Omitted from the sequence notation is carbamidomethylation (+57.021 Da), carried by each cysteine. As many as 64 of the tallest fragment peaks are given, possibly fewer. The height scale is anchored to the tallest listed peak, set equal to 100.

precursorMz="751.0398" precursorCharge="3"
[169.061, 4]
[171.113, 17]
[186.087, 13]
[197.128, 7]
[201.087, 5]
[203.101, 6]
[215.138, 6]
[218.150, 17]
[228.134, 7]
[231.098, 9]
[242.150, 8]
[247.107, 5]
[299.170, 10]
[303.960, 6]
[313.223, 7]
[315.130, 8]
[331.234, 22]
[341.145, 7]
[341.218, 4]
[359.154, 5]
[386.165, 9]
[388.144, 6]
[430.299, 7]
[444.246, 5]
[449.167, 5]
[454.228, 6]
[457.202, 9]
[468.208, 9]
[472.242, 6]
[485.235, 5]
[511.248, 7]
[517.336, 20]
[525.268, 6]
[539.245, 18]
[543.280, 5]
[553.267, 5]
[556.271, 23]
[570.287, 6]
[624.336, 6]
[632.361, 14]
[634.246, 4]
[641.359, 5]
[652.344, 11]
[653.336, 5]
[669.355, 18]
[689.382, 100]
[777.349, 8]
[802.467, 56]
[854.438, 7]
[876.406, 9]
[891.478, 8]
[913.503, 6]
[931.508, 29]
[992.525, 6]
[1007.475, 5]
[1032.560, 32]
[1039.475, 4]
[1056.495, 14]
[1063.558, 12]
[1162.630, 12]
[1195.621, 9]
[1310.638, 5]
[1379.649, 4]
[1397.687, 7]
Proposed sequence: VAAENAIGQSDYTEIGDSVLAK
Posterior probability: 99%
Modifications: none
Monoisotopic mass: 2250.1016 Da
Precursor mass error: -1.8 ppm
Backbone bonds with an ion: 17 of 21
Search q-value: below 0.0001
Taxon: Mus musculus
Residues the ladder does not order: V1-A2, E4-N5, G8-Q9, A21-K22
Labelled peaks: 218.150 is y2; 331.234 is y3; 430.299 is y4; 517.336 is y5; 632.361 is y6; 689.382 is y7; 802.467 is y8; 931.508 is y9; 1032.560 is y10; 1195.621 is y11; 1310.638 is y12; 1397.687 is y13; 171.113 is b2; 242.150 is b3; 485.235 is b5; 556.271 is b6; 669.355 is b7; 854.438 is b9; 1056.495 is b11; 313.223 is y3-H2O; 913.503 is y9-H2O; 468.208 is b5-NH3; 539.245 is b6-NH3; 1039.475 is b11-NH3; 641.359 is a7; 186.087 is int(NA); 201.087 is int(AE); 203.101 is int(TE-CO); 231.098 is int(TE); 299.170 is int(NAI); 315.130 is int(AEN); 359.154 is int(GDSV); 386.165 is int(AAEN); 388.144 is int(GQSD)

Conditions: Sampled organism(s): Mus musculus. The study examines brain proteome changes in a creatine transporter (Slc6a8) knockout mouse model of creatine transporter deficiency and the effect of intranasal dodecyl creatine ester treatment. Label-free proteomics was done on cortex, hippocampus, cerebellum, brain stem and muscle from wild-type, vehicle-treated knockout and treated knockout mice (8 per group). This run set holds vehicle-treated knockout and wild-type mice. Enzymatic digestion was performed using trypsin. Peptides were fragmented with HCD and the spectra were recorded on Q Exactive HF.